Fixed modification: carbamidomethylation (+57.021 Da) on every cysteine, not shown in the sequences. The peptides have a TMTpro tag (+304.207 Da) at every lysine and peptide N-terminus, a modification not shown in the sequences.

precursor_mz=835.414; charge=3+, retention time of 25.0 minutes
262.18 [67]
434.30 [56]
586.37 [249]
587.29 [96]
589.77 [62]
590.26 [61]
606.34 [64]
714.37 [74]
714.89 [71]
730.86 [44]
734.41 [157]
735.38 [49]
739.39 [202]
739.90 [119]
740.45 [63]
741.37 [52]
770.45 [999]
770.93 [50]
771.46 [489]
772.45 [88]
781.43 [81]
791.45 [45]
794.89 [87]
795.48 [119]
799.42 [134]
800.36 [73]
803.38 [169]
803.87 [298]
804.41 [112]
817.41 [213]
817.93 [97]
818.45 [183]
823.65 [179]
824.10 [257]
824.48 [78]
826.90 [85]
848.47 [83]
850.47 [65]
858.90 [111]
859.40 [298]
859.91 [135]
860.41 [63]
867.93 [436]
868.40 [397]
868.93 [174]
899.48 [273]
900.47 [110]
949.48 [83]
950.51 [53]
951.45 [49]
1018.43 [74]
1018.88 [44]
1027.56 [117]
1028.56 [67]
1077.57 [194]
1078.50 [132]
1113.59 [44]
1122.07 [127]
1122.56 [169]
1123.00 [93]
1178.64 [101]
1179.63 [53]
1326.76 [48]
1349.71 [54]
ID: ETAQNTQTGNQQEPSPNLSR
ID confidence: secure
Could also be: n/a
Share of listed intensity explained: 49%; Cleavages seen: 13 of 19; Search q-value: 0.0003; From protein: Structure-specific endonuclease subunit SLX4 (SLX4, Q8IY92); Species: Homo sapiens
Fragment annotation: 262.18 is y2; 434.30 is b1; 586.37 is y5; 587.29 is y5 isotope; 606.34 is b3; 714.37 is y13++; 734.41 is b4; 735.38 is b4 isotope; 739.39 is b11++; 770.45 is y7; 803.87 is b12++; 848.47 is b5; 858.90 is b13-H2O++; 867.93 is b13++; 899.48 is y8; 900.47 is y8 isotope; 949.48 is b6; 950.51 is b6 isotope; 1027.56 is y9; 1028.56 is y9 isotope; 1077.57 is b7; 1078.50 is b7 isotope; 1122.07 is b18++; 1178.64 is b8; 1179.63 is b8 isotope; 1326.76 is y12; 1349.71 is b10

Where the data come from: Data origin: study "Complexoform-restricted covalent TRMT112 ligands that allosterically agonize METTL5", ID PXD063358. Sample organism: Homo sapiens. The sample: strain: Ramos; material: cells; extract: streptavidin enrichment of probe-labelled proteins (protein-directed ABPP); method: TMT multiplex, MS3, Orbitrap; multiplexed conditions: DMSO or competitors FWG-1A, FWG-1B, FWG-2A, FWG-2B (50 µM, 3 h) followed by alkyne probes FWG-3A, FWG-3B, FWG-4A, FWG-4B (10 µM, 1 h); fraction: 03. The sample was digested using trypsin. Fragmentation technique: CID. Expect fragment mass errors of up to 0.5 m/z.